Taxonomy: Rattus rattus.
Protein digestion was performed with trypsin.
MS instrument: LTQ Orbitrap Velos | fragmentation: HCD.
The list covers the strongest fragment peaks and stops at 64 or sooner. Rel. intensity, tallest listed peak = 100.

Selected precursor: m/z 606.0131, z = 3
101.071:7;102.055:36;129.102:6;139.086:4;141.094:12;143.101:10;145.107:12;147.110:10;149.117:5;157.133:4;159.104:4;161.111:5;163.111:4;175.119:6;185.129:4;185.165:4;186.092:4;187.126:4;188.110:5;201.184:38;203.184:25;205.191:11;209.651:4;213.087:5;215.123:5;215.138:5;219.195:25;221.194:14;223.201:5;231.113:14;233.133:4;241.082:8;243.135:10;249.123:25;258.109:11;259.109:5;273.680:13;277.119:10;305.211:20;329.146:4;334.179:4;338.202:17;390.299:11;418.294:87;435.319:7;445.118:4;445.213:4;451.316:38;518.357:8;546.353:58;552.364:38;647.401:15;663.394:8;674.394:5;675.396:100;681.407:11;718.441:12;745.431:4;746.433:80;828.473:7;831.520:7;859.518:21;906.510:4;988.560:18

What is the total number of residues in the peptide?
Residue count: 10.

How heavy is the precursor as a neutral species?
By the relation M = (m/z − 1.00728) × 3, M is 1815.017 Da.

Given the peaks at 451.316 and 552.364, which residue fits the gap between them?
Delta = 101.048; match: threonine (T) (residue mass 101.048).

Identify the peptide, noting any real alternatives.
(itraq8)-LQEALEFETK(itraq8) (0.99)

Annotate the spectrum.
101.071 → imm Q
102.055 → imm E
157.133 → AL-CO internal
185.129 → AL internal
215.138 → LE-CO internal
243.135 → LE internal
249.123 → EF-CO internal
258.109 → QE internal
259.109 → EF-H2O internal
277.119 → EF internal
305.211 → cleaved tag
329.146 → QEA internal
390.299 → a1
418.294 → b1
451.316 → y1
518.357 → a2
546.353 → b2
552.364 → y2
647.401 → a3
663.394 → y3-H2O
675.396 → b3
681.407 → y3
718.441 → a4
746.433 → b4
828.473 → y4
831.520 → a5
859.518 → b5
988.560 → b6

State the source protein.
Dachshund family transcription factor 1 (Dach1, F1M0Y6, Rattus norvegicus), residues 683 to 692 (not unique: other genes encoding it, 1).

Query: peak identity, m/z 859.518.
Ion b5 is the peak at m/z 859.518: the first 5 residues (LQEAL), charge 1+.

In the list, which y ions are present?
y1, y2, y3 and y4.